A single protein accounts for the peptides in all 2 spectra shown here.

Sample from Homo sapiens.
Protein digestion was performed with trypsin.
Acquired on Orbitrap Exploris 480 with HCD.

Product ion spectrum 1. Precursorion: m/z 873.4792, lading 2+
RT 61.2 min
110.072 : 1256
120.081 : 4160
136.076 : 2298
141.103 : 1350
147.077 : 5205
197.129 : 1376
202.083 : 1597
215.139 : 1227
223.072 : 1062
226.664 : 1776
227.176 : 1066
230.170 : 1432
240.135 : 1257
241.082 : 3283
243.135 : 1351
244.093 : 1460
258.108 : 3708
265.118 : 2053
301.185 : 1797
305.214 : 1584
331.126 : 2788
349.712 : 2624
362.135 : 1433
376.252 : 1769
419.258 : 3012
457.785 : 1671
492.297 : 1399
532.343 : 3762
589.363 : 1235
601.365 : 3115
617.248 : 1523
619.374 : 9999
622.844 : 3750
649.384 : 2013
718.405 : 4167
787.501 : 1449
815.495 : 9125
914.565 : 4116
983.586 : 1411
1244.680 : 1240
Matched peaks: 147.077 y1 | 419.258 b1 | 532.343 b2 | 619.374 b3 | 815.495 b5 | 914.565 b6 | 1244.680 b9 | 258.108 y2-H2O | 601.365 b3-H2O | 983.586 b7-H2O | 787.501 a5 | 197.129 int. PV | 202.083 int. SN | 215.139 int. EL-CO | 227.176 int. LL | 243.135 int. EL | 244.093 int. NE | 331.126 int. SNE | 305.214 intact tag
Shortlist:
#1 [TMTpro]-NLSPVVSNELLEQ (high)

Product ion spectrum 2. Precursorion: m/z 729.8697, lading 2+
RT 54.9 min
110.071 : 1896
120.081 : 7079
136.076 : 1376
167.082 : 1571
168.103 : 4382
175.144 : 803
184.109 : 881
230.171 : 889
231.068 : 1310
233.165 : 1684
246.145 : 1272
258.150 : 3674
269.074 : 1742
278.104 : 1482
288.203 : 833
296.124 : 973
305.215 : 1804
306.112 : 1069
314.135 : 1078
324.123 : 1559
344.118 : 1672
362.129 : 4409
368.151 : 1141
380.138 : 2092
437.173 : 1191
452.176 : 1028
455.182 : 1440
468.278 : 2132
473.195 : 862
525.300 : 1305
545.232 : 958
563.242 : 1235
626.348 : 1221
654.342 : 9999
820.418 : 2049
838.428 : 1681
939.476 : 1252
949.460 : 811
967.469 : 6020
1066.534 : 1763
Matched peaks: 246.145 y2 | 468.278 b1 | 525.300 b2 | 654.342 b3 | 838.428 b5 | 967.469 b6 | 1066.534 b7 | 820.418 b5-H2O | 949.460 b6-H2O | 626.348 a3 | 939.476 a6 | 296.124 int. EPS-H2O | 314.135 int. EPS | 120.081 imm(F) | 136.076 imm(Y) | 305.215 intact tag
Shortlist:
#1 [TMTpro]-YGEPSEVFIN (high)

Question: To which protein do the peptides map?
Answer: Paraspeckle component 1 (PSPC1, Q8WXF1).

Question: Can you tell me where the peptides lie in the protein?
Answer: YGEPSEVFIN (105-114), NLSPVVSNELLEQ (162-174).

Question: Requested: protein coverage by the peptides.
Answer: 23 of the 523 residues, or 4%.